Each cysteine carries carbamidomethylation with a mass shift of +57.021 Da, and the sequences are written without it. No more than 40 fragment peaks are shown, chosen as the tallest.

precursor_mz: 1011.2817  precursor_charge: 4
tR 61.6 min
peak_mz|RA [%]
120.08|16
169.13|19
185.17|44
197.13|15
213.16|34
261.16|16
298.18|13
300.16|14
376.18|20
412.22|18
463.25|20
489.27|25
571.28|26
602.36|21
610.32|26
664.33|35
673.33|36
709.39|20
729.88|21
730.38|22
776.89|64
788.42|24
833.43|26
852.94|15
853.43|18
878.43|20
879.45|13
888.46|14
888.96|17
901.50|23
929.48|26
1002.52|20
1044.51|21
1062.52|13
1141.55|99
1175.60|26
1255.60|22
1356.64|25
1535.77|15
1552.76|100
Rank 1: IVSDYGKDPSITSILDALDIFLLPVTNPDGYVFSQTK [fairly confident]
PTMs: none
Theoretical neutral mass: 4041.0874 Da
Mass error: +2.5 ppm
Share of listed intensity explained: 90%
Taxon: Homo sapiens
Order not shown by the fragments: I1-V2, S3-D8, P9-S10, T12-D16, L18-D19, I20-L22, P24-V25, G30-Y31, S34-K37
Matched peaks: y14 at 1552.76, y10 at 1141.55, y14²⁺ at 776.89, a2 at 185.17, b13-H2O²⁺ at 673.33, b2 at 213.16, y15²⁺ at 833.43, y8 at 929.48, y10²⁺ at 571.28, b11 at 1175.60, y5 at 610.32, y12 at 1356.64, int(LDIF) at 489.27, y11 at 1255.60, b14-NH3²⁺ at 730.38, y9 at 1044.51, b14-H2O²⁺ at 729.88, y6 at 709.39, b8 at 878.43, int(DIF) at 376.18, y4 at 463.25, b19²⁺ at 1002.52, int(PV-CO) at 169.13, b16²⁺ 13C at 853.43, int(PVTN) at 412.22, b17²⁺ 13C at 888.96, int(IF) at 261.16, Imm-F at 120.08, int(PV) at 197.13, y14-NH3 at 1535.77, b16²⁺ at 852.94, int(LDA) at 300.16, b17²⁺ at 888.46, int(PSI) at 298.18, b17-H2O²⁺ at 879.45, b10 at 1062.52

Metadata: Sampled organism(s): Homo sapiens. Protein digestion was performed with trypsin. Fragmentation method: HCD.